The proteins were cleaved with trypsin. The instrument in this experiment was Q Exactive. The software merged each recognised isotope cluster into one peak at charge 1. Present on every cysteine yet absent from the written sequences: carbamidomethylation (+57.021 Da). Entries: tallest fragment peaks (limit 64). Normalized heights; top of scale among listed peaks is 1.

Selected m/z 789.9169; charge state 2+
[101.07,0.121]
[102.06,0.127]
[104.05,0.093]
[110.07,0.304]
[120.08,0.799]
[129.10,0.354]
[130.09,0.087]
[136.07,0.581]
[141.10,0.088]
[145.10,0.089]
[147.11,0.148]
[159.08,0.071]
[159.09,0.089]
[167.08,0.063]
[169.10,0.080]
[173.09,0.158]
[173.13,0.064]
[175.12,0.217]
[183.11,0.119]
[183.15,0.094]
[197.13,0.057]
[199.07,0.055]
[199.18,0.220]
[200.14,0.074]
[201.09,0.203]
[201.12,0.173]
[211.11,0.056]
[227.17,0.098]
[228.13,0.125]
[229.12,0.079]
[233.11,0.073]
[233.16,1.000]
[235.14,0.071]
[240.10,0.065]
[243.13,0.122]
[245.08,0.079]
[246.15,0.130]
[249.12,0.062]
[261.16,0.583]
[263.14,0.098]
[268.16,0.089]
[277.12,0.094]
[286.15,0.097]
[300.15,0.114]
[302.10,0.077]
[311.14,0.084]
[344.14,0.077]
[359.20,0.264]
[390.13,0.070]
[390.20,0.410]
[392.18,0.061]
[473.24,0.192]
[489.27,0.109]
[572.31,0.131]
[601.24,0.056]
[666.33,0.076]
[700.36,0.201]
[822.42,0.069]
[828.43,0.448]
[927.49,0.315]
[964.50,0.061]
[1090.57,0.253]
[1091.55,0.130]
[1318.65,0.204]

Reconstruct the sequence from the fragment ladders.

Precursor (2+) at m/z 789.9169: neutral mass 1577.819 Da.

y ions: C-terminus first, starting mass water plus a proton (19.018):
y1 175.12: +156.10 = R
y3 359.20: +184.08 = a gap, perhaps P + S
y4 473.24: +114.04 = N
y5 572.31: +99.07 = V
y6 700.36: +128.05 = Q
y7 828.43: +128.07 = Q
y8 927.49: +99.06 = V
y9 1090.57: +163.08 = Y
The gap from the last y ion to the whole peptide (MH+) is 488.26, which corresponds to an unresolved gap

We read the b series from the N-terminus, starting from a proton (1.007):
b2 261.16: +260.15 = a gap, perhaps F + L/I
b3 390.20: +129.04 = E
b4 489.27: +99.07 = V

Sequence with mass gaps: [260.15]EVYVQQVN[184.08]R.

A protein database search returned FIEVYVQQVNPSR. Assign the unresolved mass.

260.15: FI, 260.152 by calculation
184.08: PS, 184.085 by calculation
Calculated mass 1577.820 Da; observed 1577.819 Da.

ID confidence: secure
Ion assignments:
101.07: immonium Q
102.06: immonium E
120.08: immonium F
136.07: immonium Y
175.12: y1
200.14: internal-VQ-28
201.12: internal-EV-28
211.11: internal-EV-18
228.13: internal-VQ
229.12: internal-EV
233.16: a2
235.14: internal-VY-28
243.13: internal-IE
261.16: b2
263.14: internal-VY
359.20: y3
390.20: b3
392.18: internal-EVY
473.24: y4
489.27: b4
572.31: y5
700.36: y6
828.43: y7
927.49: y8
1090.57: y9
1318.65: y11